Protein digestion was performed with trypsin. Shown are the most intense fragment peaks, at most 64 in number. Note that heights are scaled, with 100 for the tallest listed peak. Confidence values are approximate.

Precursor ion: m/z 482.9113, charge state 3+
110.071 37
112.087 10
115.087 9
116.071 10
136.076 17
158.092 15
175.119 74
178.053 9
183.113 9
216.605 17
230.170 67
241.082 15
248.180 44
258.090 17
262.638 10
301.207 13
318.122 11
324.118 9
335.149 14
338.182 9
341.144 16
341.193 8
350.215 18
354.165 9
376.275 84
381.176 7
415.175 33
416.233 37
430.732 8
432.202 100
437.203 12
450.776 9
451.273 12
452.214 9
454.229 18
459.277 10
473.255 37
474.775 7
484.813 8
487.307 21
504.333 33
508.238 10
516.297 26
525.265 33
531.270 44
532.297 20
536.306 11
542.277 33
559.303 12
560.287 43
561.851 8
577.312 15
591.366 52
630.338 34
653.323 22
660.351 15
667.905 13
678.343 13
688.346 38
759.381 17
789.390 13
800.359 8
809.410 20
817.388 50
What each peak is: 175.119 = y1; 335.149 = y2; 432.202 = y3; 216.605 = y3^2; 531.270 = y4; 630.338 = y5; 759.381 = y6; 301.207 = b1; 416.233 = b2; 473.255 = b3; 560.287 = b4; 688.346 = b5; 817.388 = b6; 158.092 = y1-NH3; 318.122 = y2-NH3; 415.175 = y3-NH3; 542.277 = b4-H2O; 800.359 = b6-NH3; 660.351 = a5; 789.390 = a6; 258.090 = int. PC(cam); 112.087 = immonium R-NH3; 230.170 = intact tag
Hits:
1. (tmt)-ADGSQEVVPC(cam)R (0.99)
PTMs: a TMT 6/10/11-plex tag on the N-terminus and carbamidomethylation on C10 | Chemical formula: C56[13C]4H100N17[15N]O21S | Calculated monoisotopic mass: 1445.7136 Da | Precursor error: -1.0 ppm | Share of listed intensity explained: 51% | Cleavages seen: 10 of 10 | Observed mass: 1445.712 Da